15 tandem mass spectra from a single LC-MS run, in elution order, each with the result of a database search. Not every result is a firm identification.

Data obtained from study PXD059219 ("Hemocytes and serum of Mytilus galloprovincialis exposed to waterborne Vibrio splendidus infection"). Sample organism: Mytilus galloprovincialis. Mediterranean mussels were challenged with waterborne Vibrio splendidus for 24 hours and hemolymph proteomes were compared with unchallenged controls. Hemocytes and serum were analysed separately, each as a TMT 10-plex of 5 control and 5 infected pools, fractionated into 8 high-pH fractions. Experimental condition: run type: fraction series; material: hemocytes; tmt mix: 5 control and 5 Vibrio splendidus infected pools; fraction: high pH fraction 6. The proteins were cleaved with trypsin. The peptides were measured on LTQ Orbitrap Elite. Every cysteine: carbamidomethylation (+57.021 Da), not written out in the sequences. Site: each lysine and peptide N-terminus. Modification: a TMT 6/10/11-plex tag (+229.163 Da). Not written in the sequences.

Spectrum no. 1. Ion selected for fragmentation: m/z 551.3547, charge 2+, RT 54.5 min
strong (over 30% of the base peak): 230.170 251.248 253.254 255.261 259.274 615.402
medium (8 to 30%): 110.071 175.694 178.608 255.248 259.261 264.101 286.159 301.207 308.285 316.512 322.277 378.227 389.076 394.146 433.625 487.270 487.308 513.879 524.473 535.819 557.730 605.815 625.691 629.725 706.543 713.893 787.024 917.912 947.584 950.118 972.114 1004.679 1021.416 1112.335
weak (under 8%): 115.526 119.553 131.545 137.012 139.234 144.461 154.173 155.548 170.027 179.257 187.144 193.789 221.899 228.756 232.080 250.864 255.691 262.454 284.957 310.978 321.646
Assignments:
y4+	615.402
b1+	301.207
b3+	487.308
whole tag	230.170
Peptide call: AVSPAAK
Chance of being right: 75%
Competing matches: other, 25%

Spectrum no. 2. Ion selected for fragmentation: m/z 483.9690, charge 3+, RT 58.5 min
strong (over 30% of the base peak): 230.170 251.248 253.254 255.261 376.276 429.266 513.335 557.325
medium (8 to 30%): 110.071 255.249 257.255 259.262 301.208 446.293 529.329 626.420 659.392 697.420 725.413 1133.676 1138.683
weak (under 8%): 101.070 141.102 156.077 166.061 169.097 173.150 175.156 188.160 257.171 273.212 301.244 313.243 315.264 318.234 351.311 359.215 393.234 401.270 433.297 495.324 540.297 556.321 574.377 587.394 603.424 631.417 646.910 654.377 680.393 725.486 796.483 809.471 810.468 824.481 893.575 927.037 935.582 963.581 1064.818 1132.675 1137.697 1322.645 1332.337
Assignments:
y1+	376.276
y2+	513.335
y2++	257.171
y3+	626.420
y4+	725.486
y6+	893.575
b1+	301.208
b2+	429.266
b3+	557.325
b4+	654.377
b5+	725.413
b6+	824.481
y2-H2O+	495.324
y8-NH3+	1132.675
b3-NH3+	540.297
a1+	273.212
a2+	401.270
a3+	529.329
a5+	697.420
a6+	796.483
int PA-CO	141.102
int PA	169.097
Q immonium	101.070
H immonium	110.071
whole tag	230.170
Peptide call: AQQPAVIHK
Chance of being right: 99%
Theoretical neutral mass: 1448.8869 Da
Protein match: small monomeric GTPase (MGAL_10B004323, A0A8B6BL53)
Residues the ladder does not order: none

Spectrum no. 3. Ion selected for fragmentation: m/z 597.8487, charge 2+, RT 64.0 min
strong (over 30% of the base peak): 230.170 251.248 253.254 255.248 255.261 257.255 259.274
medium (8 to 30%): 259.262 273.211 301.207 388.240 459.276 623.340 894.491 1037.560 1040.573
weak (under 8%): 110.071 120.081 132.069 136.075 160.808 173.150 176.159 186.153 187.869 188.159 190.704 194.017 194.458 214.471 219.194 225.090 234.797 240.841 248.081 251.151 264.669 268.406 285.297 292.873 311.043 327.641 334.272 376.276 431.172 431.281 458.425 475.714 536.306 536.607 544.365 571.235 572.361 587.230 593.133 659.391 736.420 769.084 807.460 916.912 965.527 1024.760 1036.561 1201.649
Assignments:
y1+	376.276
y2+	536.306
y3+	623.340
y4+	736.420
y5+	807.460
y6+	894.491
b1+	301.207
b2+	388.240
b3+	459.276
b4+	572.361
b5+	659.391
a1+	273.211
a3+	431.281
a4+	544.365
whole tag	230.170
Peptide call: ASALSCK
Chance of being right: 90%
Theoretical neutral mass: 1193.6844 Da
Protein match: Acetyltransferase component of pyruvate dehydrogenase complex (MGAL_10B087080, A0A8B6D7A5)
Residues the ladder does not order: none

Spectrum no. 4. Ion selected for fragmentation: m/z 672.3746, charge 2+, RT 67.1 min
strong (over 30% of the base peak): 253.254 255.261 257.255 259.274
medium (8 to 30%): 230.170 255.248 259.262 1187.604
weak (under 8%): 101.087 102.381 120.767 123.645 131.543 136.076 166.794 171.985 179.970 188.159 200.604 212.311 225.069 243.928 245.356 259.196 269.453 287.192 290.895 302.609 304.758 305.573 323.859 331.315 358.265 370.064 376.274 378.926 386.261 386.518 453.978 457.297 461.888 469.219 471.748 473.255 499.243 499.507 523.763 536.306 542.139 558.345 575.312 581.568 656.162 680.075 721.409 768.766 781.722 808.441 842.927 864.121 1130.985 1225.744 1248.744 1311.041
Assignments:
y1+	376.274
y2+	536.306
b1+	287.192
b2+	386.261
b3+	457.297
b4+	558.345
b5+	721.409
b6+	808.441
a1+	259.196
a2+	358.265
Y immonium	136.076
whole tag	230.170
Peptide call: GVATYSCK
Chance of being right: 90%
Theoretical neutral mass: 1342.7321 Da
Protein match: CUB and sushi domain-containing protein (MGAL_10B040707, A0A8B6EUP0)
Residues the ladder does not order: none

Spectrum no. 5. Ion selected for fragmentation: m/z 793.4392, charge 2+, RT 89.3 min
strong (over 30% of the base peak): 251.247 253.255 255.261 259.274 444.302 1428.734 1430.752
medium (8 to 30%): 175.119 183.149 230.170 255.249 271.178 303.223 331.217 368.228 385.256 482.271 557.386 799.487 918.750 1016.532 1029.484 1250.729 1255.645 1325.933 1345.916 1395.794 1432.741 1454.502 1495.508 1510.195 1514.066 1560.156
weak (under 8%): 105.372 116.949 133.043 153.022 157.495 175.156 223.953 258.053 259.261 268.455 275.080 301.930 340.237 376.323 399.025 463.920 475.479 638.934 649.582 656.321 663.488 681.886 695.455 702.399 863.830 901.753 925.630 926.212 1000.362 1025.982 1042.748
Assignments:
y1+	175.119
y3+	385.256
y9+	1029.484
y11+	1255.645
b1+	331.217
b2+	444.302
b3+	557.386
b5+	799.487
b7+	1016.532
y2-NH3+	271.178
y3-NH3+	368.228
y4-NH3+	482.271
a1+	303.223
C(cam) immonium	133.043
whole tag	230.170
Peptide call: TLIQNCGANPIR
Chance of being right: 99%
Theoretical neutral mass: 1584.8609 Da
Protein match: T-complex protein 1 subunit gamma (MGAL_10B045518, A0A8B6E7D7)
Residues the ladder does not order: Q4-N5, C6-G7, A8-N9, P10-I11

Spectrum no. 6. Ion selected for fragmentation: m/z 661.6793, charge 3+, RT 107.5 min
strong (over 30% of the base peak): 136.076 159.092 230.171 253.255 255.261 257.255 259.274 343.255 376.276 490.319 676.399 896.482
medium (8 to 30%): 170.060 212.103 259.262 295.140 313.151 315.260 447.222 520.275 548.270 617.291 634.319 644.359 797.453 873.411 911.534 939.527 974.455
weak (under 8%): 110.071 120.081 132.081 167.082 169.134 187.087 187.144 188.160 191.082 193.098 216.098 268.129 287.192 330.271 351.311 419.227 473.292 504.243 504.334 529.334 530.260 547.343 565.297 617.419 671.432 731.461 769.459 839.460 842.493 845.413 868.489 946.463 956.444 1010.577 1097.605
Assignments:
y1+	376.276
y2+	490.319
y3+	676.399
y4+	839.460
y5+	896.482
b1+	287.192
b2+	447.222
b3+	548.270
b6+	873.411
b7+	974.455
y2-NH3+	473.292
b3-H2O+	530.260
b7-H2O+	956.444
a2+	419.227
a3+	520.275
a6+	845.413
a7+	946.463
int TNP-H2O	295.140
int TNP	313.151
Y immonium	136.076
W immonium	159.092
whole tag	230.171
Peptide call: GCTNPNTIGYWNK
Chance of being right: 99%
Theoretical neutral mass: 1982.0086 Da
Residues the ladder does not order: N4-N6

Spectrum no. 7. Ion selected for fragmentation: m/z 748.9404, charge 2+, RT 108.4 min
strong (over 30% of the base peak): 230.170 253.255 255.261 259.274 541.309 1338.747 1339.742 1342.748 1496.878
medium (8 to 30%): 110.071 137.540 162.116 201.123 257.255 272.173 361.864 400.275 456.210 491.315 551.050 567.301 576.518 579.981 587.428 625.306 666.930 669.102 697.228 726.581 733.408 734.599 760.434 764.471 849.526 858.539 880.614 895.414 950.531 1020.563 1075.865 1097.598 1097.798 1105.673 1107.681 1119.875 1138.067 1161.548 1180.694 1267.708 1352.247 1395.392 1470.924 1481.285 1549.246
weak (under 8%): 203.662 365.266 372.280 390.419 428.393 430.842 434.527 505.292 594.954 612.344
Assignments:
y5+	764.471
y7+	950.531
y8+	1097.598
b2+	400.275
b5+	733.408
b8+	1020.563
a2+	372.280
precursor+	1496.878
whole tag	230.170
Peptide call: GIFGESTVTK
Chance of being right: 90%
Theoretical neutral mass: 1495.8652 Da
Protein match: PH domain-containing protein (MGAL_10B012484, A0A8B6GK12)
Residues the ladder does not order: G1-I2, G4-E5, S6-V8, T9-K10

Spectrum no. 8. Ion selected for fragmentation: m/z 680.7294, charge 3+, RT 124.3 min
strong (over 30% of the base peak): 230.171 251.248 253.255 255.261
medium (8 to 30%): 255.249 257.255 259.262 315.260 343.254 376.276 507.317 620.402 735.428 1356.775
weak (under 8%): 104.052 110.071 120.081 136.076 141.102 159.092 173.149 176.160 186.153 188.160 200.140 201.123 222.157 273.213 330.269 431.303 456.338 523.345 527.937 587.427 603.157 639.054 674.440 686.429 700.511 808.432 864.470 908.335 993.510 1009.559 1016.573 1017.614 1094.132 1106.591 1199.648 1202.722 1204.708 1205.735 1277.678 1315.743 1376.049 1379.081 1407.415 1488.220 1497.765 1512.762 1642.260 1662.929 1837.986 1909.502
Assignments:
y1+	376.276
y2+	507.317
y3+	620.402
y4+	735.428
y5+	864.470
y6+	993.510
y7+	1106.591
b1+	587.427
b2+	700.511
b8-CH4SO+	1356.775
M immonium	104.052
whole tag	230.171
Peptide call: KISM(ox)LEEDIMK
Chance of being right: 90%
Theoretical neutral mass: 2039.1615 Da
Residues the ladder does not order: S3-M4

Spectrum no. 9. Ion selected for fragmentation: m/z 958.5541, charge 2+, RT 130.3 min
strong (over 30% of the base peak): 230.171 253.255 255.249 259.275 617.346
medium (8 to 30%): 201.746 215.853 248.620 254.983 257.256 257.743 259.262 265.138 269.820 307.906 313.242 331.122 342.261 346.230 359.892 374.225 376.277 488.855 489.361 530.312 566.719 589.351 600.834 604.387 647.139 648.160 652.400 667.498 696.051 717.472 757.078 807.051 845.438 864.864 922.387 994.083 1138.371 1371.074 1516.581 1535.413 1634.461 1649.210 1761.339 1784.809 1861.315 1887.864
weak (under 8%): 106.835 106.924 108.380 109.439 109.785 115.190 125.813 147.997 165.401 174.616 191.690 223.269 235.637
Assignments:
y1+	376.277
y2+	489.361
y3+	604.387
y4+	717.472
b2+	374.225
b4+	530.312
b5+	617.346
b7+	845.438
a2+	346.230
a5+	589.351
whole tag	230.171
Peptide call: GSVGSPMPGTVIDIK
Chance of being right: 99%
Theoretical neutral mass: 1915.0854 Da
Protein match: Pyruvate carboxylase (MGAL_10B041924, A0A8B6G4G5)
Residues the ladder does not order: G1-S2, V3-G4, P6-M7, P8-V11

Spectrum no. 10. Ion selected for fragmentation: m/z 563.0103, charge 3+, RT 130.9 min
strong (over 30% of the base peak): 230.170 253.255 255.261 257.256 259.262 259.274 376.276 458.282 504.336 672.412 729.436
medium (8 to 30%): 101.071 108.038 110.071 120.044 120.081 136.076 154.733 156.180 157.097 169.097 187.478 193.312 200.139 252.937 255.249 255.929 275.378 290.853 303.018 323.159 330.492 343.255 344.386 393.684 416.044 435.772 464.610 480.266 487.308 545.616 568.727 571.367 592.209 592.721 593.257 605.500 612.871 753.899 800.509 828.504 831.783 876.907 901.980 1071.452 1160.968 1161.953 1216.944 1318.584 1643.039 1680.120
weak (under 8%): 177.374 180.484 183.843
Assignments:
y1+	376.276
y2+	504.336
b1+	343.255
b2+	458.282
b3+	571.367
b4+	672.412
b5+	729.436
b6+	828.504
y2-NH3+	487.308
a6+	800.509
Q immonium	101.071
whole tag	230.170
Peptide call: LDLTGVQNLQK
Chance of being right: 99%
Theoretical neutral mass: 1686.0082 Da
Protein match: Spectrin alpha (MGAL_10B045158, A0A8B6D810)
Residues the ladder does not order: Q7-L9

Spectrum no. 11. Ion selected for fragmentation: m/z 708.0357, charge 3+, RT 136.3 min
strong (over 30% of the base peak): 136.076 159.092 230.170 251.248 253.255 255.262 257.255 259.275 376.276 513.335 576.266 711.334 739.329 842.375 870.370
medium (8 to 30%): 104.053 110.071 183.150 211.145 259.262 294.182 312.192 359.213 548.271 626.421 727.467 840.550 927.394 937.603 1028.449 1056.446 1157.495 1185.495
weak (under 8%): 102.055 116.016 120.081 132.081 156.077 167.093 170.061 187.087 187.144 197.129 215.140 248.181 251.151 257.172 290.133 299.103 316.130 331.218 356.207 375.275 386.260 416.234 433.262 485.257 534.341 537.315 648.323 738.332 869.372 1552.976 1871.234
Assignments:
y1+	376.276
y2+	513.335
y2++	257.172
y3+	626.421
y4+	727.467
y5+	840.550
y6+	937.603
b1+	359.213
b2+	416.234
b3+	576.266
b4+	739.329
b5+	870.370
b6+	1056.446
b7+	1185.495
a1+	331.218
a3+	548.271
a4+	711.334
a5+	842.375
a6+	1028.449
a7+	1157.495
int PL-CO	183.150
int LT-CO	187.144
int LT-H2O	197.129
int PL	211.145
int LT	215.140
int LH	251.151
int PLT-H2O	294.182
int PLT	312.192
int WE	316.130
E immonium	102.055
M immonium	104.053
H immonium	110.071
Y immonium	136.076
W immonium	159.092
whole tag	230.170
Peptide call: EGCYMWEPLTLHK
Chance of being right: 99%
Theoretical neutral mass: 2121.0793 Da
Protein match: Transglutaminase-like domain-containing protein (MGAL_10B086807, A0A8B6H439)
Residues the ladder does not order: none

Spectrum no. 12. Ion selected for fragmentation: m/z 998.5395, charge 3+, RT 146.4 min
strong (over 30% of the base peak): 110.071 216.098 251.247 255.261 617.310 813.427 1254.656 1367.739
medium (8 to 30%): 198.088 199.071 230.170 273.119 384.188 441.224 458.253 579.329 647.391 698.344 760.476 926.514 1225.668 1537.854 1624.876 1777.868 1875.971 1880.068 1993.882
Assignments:
y4+	647.391
y5+	760.476
b4+	617.310
b6+	813.427
b7+	926.514
b10+	1225.668
H immonium	110.071
whole tag	230.170
Peptide call: GSQDPVLAVEFHPSEPNSIIDVGK
Chance of being right: 90%
Theoretical neutral mass: 2992.5911 Da
Protein match: Echinoderm microtubule-associated protein-like 1/2 (MGAL_10B062815, A0A8B6GX62)
Residues the ladder does not order: G1-D4, P5-V6, A8-E10, F11-I19, D21-K24

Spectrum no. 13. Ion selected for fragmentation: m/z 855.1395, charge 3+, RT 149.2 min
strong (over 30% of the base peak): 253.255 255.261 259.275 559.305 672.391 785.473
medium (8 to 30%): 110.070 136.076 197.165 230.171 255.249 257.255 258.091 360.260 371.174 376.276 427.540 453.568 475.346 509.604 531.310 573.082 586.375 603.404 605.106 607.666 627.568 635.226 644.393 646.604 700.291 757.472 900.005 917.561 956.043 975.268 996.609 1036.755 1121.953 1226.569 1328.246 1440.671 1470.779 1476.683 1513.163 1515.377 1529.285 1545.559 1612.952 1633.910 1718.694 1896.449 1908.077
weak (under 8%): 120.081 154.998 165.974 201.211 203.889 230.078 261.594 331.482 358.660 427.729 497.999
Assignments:
y1+	376.276
y2+	475.346
y3+	603.404
y6+	917.561
b4+	559.305
b5+	672.391
b6+	785.473
y3-NH3+	586.375
a4+	531.310
a5+	644.393
int IPC	371.174
Y immonium	136.076
whole tag	230.171
Peptide call: GSGQIIPCLVDNYQSVQVK
Chance of being right: 90%
Theoretical neutral mass: 2562.3882 Da
Protein match: Golgi apparatus protein 1 (MGAL_10B091160, A0A8B6HJY5)
Residues the ladder does not order: G1-Q4, P7-Y13, Q14-V16

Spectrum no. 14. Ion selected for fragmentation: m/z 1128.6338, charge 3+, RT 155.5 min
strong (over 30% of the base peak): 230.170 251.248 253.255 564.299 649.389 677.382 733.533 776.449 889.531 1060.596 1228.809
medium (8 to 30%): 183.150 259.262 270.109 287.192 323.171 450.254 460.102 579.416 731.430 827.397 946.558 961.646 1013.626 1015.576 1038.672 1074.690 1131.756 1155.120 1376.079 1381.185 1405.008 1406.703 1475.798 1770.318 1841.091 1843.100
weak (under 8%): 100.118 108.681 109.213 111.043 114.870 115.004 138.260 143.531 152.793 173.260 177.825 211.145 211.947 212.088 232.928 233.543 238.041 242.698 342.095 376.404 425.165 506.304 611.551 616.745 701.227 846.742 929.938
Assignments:
y2+	733.533
y4+	961.646
y6+	1131.756
y7+	1228.809
b1+	287.192
b2+	450.254
b3+	564.299
b4+	677.382
b5+	776.449
b6+	889.531
b7+	946.558
b8+	1060.596
a4+	649.389
int PL-CO	183.150
int PL	211.145
int PDG	270.109
whole tag	230.170
Peptide call: GYNIVLGNPDGVNPLSGGSDPGILDKK
Chance of being right: 90%
Theoretical neutral mass: 3382.8705 Da
Protein match: MACPF domain-containing protein (MGAL_10B031320, A0A8B6CM93)
Residues the ladder does not order: P9-D20, G22-I23, L24-D25

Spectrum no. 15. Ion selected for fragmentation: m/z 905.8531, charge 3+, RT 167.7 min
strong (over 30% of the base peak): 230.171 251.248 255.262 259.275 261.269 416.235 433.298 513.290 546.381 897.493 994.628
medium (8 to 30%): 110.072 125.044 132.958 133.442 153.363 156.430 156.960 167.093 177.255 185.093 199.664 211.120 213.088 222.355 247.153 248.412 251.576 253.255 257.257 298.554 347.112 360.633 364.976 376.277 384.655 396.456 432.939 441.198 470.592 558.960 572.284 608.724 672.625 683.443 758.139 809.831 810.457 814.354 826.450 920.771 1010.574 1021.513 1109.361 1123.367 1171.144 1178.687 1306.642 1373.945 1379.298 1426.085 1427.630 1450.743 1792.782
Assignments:
y1+	376.277
y2+	433.298
y3+	546.381
y4+	683.443
y7+	994.628
b2+	416.235
b3+	513.290
b6+	810.457
b7+	897.493
b8+	1010.574
int PDLD	441.198
H immonium	110.072
whole tag	230.171
Peptide call: ADPPLSSLPDLDTVAPLTHLGK
Chance of being right: 99%
Theoretical neutral mass: 2714.5260 Da
Protein match: Leucine-rich repeat-containing protein 16 (MGAL_10B003826, A0A8B6BI20)
Residues the ladder does not order: A1-D2, P4-S6, P9-A15, P16-T18